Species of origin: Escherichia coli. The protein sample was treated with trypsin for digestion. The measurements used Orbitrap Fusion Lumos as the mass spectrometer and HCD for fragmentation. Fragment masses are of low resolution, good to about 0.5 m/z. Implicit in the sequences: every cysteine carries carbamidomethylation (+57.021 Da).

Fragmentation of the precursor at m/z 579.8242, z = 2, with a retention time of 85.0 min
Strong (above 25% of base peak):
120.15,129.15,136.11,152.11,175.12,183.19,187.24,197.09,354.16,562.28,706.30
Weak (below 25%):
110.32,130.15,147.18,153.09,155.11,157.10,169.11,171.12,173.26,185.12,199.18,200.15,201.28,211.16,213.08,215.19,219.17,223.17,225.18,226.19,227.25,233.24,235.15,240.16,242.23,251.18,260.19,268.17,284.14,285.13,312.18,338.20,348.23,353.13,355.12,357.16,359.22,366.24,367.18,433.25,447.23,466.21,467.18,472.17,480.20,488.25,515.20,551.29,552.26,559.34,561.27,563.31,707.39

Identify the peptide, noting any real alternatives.
[Gln->pyro-Glu]-QLEVFAEVLK
P(correct): 99%

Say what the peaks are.
120.15 = immonium F, 129.15 = y1-H2O+, 197.09 = a2+, 354.16 = b3+, 706.30 = y6+, 559.34 = y5+, 225.18 = b2+, 147.18 = y1+, 260.19 = y2+, 707.39 = y6+ isotope, 359.22 = y3+, 488.25 = y4+, 242.23 = y2-H2O+

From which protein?
Uncharacterized HTH-type transcriptional regulator YeiE (yeiE, P0ACR6), residues 7 to 16.

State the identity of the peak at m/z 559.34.
m/z 559.34: y5+, the last 5 residues (AEVLK), charge 1+.

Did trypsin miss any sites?
Zero missed sites.